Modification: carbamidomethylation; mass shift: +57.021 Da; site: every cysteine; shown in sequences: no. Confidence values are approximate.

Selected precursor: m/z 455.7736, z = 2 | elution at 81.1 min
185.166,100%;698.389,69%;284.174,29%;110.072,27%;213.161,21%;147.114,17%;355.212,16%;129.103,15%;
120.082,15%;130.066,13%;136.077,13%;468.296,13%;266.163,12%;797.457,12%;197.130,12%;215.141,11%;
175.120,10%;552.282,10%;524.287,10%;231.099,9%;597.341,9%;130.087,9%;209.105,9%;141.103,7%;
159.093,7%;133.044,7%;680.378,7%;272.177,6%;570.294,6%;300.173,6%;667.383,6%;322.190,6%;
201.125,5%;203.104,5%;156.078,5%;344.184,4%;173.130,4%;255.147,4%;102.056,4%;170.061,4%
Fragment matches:
| m/z | ion |
|---|---|
| 147.11 | y1+ +K |
| 284.17 | y2+ +H |
| 355.21 | y3+ +A |
| 468.30 | y4+ +I |
| 597.34 | y5+ +E |
| 698.39 | y6+ +T |
| 797.46 | y7+ +V |
| 213.16 | b2+ +LV |
| 129.10 | y1-H2O+ |
| 130.09 | y1-NH3+ |
| 266.16 | y2-H2O+ |
| 680.38 | y6-H2O+ |
| 185.17 | a2+ |
| 173.13 | VT-CO internal |
| 201.13 | VT internal |
| 203.10 | TE-CO internal |
| 209.11 | AH internal |
| 231.10 | TE internal |
| 322.19 | IAH internal |
| 344.18 | TEI internal |
| 102.06 | Imm-E |
| 110.07 | Imm-H |
Leading candidate: LVTEIAHK (almost certain, 99%)
Modifications: none
Elemental formula: C41H71N11O12
Cleavages seen: 7 of 7
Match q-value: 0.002
Protein match: Piwi-like protein Siwi (Siwi, A8D8P8)
Residues: 304-311
Observed mass: 909.533 Da
Cleavage: one end was not made by the enzyme

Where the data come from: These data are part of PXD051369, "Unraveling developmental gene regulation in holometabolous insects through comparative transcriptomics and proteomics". This one is from Bombyx mori. Recorded for this sample: material: whole animal; time: egg, freshly laid (white); stage: egg. Digestion of the proteins employed trypsin. Instrument: Orbitrap Exploris 480, HCD.